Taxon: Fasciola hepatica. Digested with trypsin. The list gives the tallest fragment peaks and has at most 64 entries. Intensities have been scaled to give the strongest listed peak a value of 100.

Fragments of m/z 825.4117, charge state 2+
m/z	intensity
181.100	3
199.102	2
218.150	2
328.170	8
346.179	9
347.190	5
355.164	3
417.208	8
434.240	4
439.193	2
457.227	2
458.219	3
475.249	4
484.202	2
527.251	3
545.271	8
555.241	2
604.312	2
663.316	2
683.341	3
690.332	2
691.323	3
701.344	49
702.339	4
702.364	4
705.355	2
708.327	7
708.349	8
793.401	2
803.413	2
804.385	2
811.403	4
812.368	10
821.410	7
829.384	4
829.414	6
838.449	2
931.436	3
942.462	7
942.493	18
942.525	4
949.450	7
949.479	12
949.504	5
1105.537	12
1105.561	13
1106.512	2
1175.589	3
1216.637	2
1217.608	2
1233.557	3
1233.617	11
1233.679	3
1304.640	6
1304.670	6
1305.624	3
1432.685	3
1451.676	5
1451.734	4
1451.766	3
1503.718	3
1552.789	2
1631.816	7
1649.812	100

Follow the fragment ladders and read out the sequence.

The precursor appears at m/z 825.4117 with charge 2+; its neutral mass is 1648.809 Da.

y series, read from the C-terminus, beginning at water plus a proton (19.018):
y2 218.150: +199.132 = tentatively A + K, order unknown
y3 347.190: +129.040 = E
y4 475.249: +128.059 = Q
y6 701.344: +226.095 = tentatively E + P, order unknown
y7 829.414: +128.070 = Q
y8 942.493: +113.079 = L/I
y9 1105.561: +163.068 = Y
y10 1233.617: +128.056 = Q
y11 1304.640: +71.023 = A
Whole peptide (MH+) minus the last y ion: 345.18 = an unassigned stretch

The b ladder begins at 1.007 (a proton) and is read from the N-terminus:
b? 346.179: +345.172 = an unassigned stretch
b? 417.208: +71.029 = A
b? 545.271: +128.063 = Q
b? 708.327: +163.056 = Y
b? 821.410: +113.083 = L/I
b? 949.479: +128.069 = Q
b? 1175.589: +226.110 = tentatively E + P, order unknown
b? 1432.685: +257.096 = tentatively C(+57.02) + P, or E + Q, order unknown
b? 1503.718: +71.033 = A
Subtracting water and the last b ion from MH+: 128.09 = K

That gives [345.172 Da]AQYLQ[226.110 Da]QEAK; these steps do not settle the rest. Leu and Ile weigh the same, so both are written L.

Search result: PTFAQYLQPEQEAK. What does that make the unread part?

345.172: PTF, 345.169 by calculation
226.110: PE, 226.095 by calculation
The peptide's calculated mass is 1648.810 Da.

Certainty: very strong, 99%
Assigned peaks: 1649.812 precursor; 701.344 y6; 942.493 y8; 1105.561 y9; 949.479 b8; 1233.617 y10; 812.368 y7-NH3; 346.179 b3; 328.170 b3-H2O; 545.271 b5; 417.208 b4; 708.327 b6; 821.410 b7; 829.414 y7; 1304.640 y11; 347.190 y3; 1451.734 y12; 811.403 y7-H2O; 475.249 y4; 1432.685 b12; 683.341 y6-H2O; 181.100 b2-H2O; 355.164 int. QPE; 458.219 y4-NH3; 1175.589 b10; 1503.718 b13; 527.251 b5-H2O; 555.241 int. PEQEA; 218.150 y2; 484.202 int. PEQE; 803.413 b7-H2O; 804.385 b7-NH3; 1552.789 y13; 690.332 b6-H2O